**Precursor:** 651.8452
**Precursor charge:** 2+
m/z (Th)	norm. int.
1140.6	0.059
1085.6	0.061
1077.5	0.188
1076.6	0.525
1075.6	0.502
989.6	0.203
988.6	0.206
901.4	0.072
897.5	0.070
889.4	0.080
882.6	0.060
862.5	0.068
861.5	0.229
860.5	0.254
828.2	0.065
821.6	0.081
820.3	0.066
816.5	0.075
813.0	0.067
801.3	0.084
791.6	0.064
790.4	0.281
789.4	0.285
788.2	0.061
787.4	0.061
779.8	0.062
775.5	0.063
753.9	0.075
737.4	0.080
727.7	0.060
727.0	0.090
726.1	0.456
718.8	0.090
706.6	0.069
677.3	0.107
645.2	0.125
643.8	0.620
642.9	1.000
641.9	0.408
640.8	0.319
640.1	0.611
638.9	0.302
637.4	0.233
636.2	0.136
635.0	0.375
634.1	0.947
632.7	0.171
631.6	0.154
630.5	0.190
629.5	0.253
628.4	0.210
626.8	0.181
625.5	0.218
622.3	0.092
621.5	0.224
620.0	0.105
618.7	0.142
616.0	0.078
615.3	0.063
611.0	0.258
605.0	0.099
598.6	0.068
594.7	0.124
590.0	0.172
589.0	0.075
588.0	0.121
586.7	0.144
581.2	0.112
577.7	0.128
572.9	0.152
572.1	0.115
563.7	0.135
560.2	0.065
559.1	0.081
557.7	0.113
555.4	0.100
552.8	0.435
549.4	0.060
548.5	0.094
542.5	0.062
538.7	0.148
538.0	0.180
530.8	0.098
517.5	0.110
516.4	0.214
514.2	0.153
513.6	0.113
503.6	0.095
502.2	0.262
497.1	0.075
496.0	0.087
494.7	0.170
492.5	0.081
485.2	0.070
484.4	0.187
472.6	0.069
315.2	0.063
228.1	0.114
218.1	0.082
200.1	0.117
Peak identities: {"218.1": "y2 +AK", "516.4": "y5 +NAI", "629.5": "y6 +L", "789.4": "y7 +C[+57.0215]", "860.5": "y8 +A", "988.6": "y9 +Q", "1075.6": "y10 +S", "228.1": "b2 +NL", "315.2": "b3 +S", "514.2": "b5 +QA", "787.4": "b7 +C[+57.0215]L", "901.4": "b8 +N", "1085.6": "b10 +AI", "200.1": "a2 or y2-H2O", "642.9": "parent-H2O(2+)"}
Match: NLSQAC[+57.0215]LNAIAK
Chance of being right: 50%
Competing matches: NLSQAC[+57.0215]LNALAK [50%]
Mass alone cannot separate the I and L versions.
Measured neutral mass: 1301.676 Da

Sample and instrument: Sample from Ceratopteris richardii. Sample conditions: run type: fraction series; material: frond extract; extract: native extract, size exclusion chromatography. Enzyme used for proteolysis: trypsin. The mass spectrometer was Orbitrap Fusion. Expect fragment mass errors of up to 0.5 m/z.